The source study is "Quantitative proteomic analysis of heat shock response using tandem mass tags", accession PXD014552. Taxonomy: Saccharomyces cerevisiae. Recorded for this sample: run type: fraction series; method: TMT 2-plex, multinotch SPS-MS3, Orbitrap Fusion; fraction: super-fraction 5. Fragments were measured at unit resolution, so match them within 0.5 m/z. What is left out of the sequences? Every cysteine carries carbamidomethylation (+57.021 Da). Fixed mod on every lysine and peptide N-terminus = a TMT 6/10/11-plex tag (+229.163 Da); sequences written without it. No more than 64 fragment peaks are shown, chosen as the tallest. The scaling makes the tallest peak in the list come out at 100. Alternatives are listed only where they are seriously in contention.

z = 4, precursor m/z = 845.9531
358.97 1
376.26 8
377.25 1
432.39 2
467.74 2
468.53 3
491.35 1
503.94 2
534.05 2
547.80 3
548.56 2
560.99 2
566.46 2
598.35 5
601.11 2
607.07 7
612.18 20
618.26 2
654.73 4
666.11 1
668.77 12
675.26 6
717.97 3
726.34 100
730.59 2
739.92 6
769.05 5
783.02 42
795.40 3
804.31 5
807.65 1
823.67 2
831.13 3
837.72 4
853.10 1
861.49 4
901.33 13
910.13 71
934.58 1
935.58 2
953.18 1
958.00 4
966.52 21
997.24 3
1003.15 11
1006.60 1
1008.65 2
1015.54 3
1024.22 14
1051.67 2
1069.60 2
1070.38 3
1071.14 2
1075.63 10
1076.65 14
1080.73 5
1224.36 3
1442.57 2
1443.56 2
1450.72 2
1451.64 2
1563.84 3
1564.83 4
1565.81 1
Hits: {"EKFACQIDIPNEENNNASKDK": "firm"}
Modifications: only the fixed ones
Formula: C134[13C]16H242N34[15N]4O47S
Theoretical neutral mass: 3379.7853 Da
Precursor mass error: -0.6 ppm
Explained intensity: 39%
Backbone bonds with an ion: 11 of 20
Observed mass: 3379.783 Da
Labelled peaks:
358.97 1 none
376.26 8 y1
377.25 1 y1+i
432.39 2 none
467.74 2 b4(2+)
468.53 3 none
491.35 1 none
503.94 2 y5(2+)
534.05 2 none
547.80 3 b5(2+)
548.56 2 none
560.99 2 y6(2+)
566.46 2 none
598.35 5 none
601.11 2 none
607.07 7 none
612.18 20 b6(2+)
618.26 2 none
654.73 4 none
666.11 1 none
668.77 12 b7(2+)
675.26 6 none
717.97 3 none
726.34 100 b8(2+)
730.59 2 none
739.92 6 none
769.05 5 none
783.02 42 none
795.40 3 none
804.31 5 none
807.65 1 none
823.67 2 none
831.13 3 b10(2+)
837.72 4 none
853.10 1 none
861.49 4 none
901.33 13 y12-NH3(2+)
910.13 71 none
934.58 1 b4
935.58 2 y4
953.18 1 none
958.00 4 none
966.52 21 none
997.24 3 none
1003.15 11 none
1006.60 1 none
1008.65 2 none
1015.54 3 none
1024.22 14 none
1051.67 2 none
1069.60 2 none
1070.38 3 none
1071.14 2 none
1075.63 10 none
1076.65 14 b5-H2O
1080.73 5 none
1224.36 3 y17(2+)
1442.57 2 none
1443.56 2 none
1450.72 2 none
1451.64 2 none
1563.84 3 b9
1564.83 4 none
1565.81 1 none